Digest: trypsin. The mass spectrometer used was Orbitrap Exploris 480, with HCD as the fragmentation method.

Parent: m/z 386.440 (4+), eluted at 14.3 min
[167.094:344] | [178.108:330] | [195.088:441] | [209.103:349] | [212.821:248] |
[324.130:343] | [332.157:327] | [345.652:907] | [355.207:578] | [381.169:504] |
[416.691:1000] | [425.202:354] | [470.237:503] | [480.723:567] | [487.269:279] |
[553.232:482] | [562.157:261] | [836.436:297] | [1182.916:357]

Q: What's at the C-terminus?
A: K, lysine.

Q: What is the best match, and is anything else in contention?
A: HGDSVGHAAQIDHAK
Confidence: 0.99

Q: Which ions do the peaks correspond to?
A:
| m/z | ion |
|---|---|
| 355.207 | y_3 |
| 178.108 | y_3++ |
| 470.237 | y_4 |
| 195.088 | b_2 |
| 553.232 | b_6 |
| 345.652 | b_7++ |
| 381.169 | b_8++ |
| 416.691 | b_9++ |
| 480.723 | b_10++ |
| 836.436 | y_8-NH3 |
| 167.094 | a_2 |
| 209.103 | internal HA |
| 324.130 | internal DHA |